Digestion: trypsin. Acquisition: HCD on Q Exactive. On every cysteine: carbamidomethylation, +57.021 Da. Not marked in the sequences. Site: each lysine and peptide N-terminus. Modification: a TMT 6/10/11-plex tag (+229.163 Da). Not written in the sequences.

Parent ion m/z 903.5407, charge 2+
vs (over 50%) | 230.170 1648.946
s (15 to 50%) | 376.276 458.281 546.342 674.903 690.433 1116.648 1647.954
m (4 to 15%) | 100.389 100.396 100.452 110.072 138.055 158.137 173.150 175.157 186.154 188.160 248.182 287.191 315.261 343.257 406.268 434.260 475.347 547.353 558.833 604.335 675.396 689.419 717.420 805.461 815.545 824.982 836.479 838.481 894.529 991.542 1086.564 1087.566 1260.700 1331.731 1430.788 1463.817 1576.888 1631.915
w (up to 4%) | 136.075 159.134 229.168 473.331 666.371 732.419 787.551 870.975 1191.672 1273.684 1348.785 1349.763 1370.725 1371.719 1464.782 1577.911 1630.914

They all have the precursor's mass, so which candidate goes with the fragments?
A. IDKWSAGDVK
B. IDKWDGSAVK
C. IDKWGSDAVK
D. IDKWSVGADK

Candidate B. In terms of matched b and y ions, the counts are 14 for A, 18 for B, 15 for C and 11 for D.

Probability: 99%
Fragment assignments:
y1: 376.276
y2: 475.347
y5: 690.433
y6: 805.461
y7: 991.542
y8: 1348.785
y8²⁺: 674.903
y9: 1463.817
y9²⁺: 732.419
b1: 343.257
b2: 458.281
b3: 815.545
b5: 1116.648
b5²⁺: 558.833
b7: 1260.700
b8: 1331.731
b8²⁺: 666.371
b9: 1430.788
a1: 315.261
a3: 787.551
precursor-H2O²⁺: 894.529
intact tag: 230.170